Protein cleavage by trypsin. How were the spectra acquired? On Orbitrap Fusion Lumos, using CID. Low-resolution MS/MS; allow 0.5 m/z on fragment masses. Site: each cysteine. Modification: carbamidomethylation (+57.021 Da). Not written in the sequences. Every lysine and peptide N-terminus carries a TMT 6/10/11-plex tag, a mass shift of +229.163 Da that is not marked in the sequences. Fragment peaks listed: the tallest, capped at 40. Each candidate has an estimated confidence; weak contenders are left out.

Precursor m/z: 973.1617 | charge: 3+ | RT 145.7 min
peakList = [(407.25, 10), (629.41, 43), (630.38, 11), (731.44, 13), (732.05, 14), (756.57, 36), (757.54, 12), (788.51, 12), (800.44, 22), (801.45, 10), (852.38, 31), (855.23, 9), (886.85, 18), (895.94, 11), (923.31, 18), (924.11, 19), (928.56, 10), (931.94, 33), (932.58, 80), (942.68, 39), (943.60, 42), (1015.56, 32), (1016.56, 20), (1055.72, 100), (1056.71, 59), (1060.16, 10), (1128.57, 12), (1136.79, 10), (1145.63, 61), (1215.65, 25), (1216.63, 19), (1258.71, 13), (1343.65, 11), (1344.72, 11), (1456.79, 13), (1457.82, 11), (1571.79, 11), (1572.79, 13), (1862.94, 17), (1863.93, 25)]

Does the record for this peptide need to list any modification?
None.

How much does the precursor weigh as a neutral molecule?
2916.463 Da, from (m/z − 1.00728) × 3.

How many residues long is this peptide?
24 residues in total.

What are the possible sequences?
STPIQWLPGHDLQSLSQGNPENNR
Confidence: near certain, 99%

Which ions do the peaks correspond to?
y5 629.41, y7 800.44, y8 928.56, y9 1015.56, y10 1128.57, y11 1215.65, y12 1343.65, y13 1456.79, y14 1571.79, y15++ 855.23, y17 1862.94, y17++ 931.94, y20++ 1145.63, b5 756.57, b6 942.68, b7 1055.72, b11++ 731.44, b13++ 852.38, b14++ 895.94, b14-H2O++ 886.85, y5 isotope 630.38, b5 isotope 757.54, y7 isotope 801.45, y9 isotope 1016.56, b7 isotope 1056.71, y11 isotope 1216.63, y12 isotope 1344.72, y13 isotope 1457.82, y14 isotope 1572.79